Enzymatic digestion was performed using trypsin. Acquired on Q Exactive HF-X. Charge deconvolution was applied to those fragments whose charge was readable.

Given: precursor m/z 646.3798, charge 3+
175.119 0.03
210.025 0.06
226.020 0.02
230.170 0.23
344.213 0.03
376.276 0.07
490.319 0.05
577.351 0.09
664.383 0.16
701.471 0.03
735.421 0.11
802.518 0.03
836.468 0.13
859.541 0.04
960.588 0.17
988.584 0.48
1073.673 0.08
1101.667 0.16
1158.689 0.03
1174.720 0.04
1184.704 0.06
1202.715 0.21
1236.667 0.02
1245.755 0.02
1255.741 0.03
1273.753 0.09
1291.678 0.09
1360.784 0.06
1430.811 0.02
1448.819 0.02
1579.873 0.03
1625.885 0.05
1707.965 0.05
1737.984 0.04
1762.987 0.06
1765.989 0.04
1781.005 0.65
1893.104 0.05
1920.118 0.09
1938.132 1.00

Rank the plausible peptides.
[+229.1629]-NK[+229.1629]TGEITASSNK[+229.1629]
How sure: firm, 99%

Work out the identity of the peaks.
{"cleaved tag": 230.170, "b1": 344.213, "y1": 376.276, "y2": 490.319, "y3": 577.351, "y4": 664.383, "b2": 701.471, "y5": 735.421, "b3": 802.518, "y6": 836.468, "b4": 859.541, "a5": 960.588, "b5": 988.584, "a6": 1073.673, "b6": 1101.667, "a7": 1174.720, "b7-H2O": 1184.704, "b7": 1202.715, "y10": 1236.667, "a8": 1245.755, "b8-H2O": 1255.741, "b8": 1273.753, "b9": 1360.784}

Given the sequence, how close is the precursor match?
The calculated m/z equals 646.3805; accordingly, the error equals -1.1 ppm.

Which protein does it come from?
Nuclear protein localization protein 4 homolog (NPLOC4, Q8TAT6), residues 51 to 62.